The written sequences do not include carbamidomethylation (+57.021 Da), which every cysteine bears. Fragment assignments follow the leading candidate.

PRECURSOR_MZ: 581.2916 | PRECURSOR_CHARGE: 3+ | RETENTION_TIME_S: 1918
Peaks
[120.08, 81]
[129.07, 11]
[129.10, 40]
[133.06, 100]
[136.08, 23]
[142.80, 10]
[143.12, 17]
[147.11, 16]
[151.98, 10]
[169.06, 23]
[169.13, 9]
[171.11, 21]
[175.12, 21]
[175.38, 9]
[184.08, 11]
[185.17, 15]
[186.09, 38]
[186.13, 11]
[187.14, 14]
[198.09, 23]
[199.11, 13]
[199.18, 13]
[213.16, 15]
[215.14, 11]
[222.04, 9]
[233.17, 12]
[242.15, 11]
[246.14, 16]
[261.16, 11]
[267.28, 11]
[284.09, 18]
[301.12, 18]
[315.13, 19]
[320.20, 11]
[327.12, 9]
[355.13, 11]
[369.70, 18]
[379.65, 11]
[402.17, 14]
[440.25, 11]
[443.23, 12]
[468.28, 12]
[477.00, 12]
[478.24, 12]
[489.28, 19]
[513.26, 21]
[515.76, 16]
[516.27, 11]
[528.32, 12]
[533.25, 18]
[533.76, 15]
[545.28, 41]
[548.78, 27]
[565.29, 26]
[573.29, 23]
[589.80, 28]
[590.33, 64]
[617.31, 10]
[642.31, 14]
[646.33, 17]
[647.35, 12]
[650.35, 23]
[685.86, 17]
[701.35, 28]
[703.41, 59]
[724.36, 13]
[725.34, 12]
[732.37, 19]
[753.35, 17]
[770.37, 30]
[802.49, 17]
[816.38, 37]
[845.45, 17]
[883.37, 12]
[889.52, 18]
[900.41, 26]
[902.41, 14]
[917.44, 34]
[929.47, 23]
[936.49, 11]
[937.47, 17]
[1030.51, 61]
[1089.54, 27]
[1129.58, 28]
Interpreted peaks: imm. F at 120.08 | y9 at 1030.51 | b2 at 186.09 | y7 at 816.38 | y10 at 1129.58 | y6 at 701.35 | y10^2 at 565.29 | y12^2 at 650.35 | b2-NH3 at 169.06 | y1 at 175.12 | int(QDA) at 315.13 | b3 at 301.12 | b3-NH3 at 284.09 | y13^2 at 685.86 | y9^2 at 515.76 | b4-NH3 at 355.13 | int(AGI) at 242.15
Putative peptide: GQDAAGIVTIDAHNGFR
Est. probability: 99%
Mass error: -0.8 ppm
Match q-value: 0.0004
Neutral mass: 1740.853 Da

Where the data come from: Digestion protease: trypsin. The instrument was LTQ Orbitrap Elite, and the fragmentation method was HCD.